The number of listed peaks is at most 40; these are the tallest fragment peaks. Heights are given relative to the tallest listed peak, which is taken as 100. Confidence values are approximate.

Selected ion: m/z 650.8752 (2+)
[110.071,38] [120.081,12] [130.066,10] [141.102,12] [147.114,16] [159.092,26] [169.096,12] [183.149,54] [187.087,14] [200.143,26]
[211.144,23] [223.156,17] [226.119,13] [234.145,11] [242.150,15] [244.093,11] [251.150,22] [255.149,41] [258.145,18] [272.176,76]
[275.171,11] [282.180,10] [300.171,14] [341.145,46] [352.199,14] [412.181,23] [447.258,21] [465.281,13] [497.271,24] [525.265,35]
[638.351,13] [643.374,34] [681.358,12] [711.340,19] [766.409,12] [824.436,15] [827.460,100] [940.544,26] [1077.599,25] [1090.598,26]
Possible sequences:
* PLAEDITTILSK [35%]
Marked peaks: y1 147.114, y2 234.145, y10 1090.598, b2 211.144, b3 282.180, a2 183.149

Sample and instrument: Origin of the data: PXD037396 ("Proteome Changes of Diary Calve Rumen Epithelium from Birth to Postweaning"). The biological material was derived from Bos taurus. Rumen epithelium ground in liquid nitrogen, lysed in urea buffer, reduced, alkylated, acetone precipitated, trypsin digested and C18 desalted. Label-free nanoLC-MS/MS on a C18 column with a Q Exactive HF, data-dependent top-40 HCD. The sample: strain: Holstein; material: rumen epithelium. The proteins underwent trypsin digestion. Instrument: Q Exactive HF, HCD.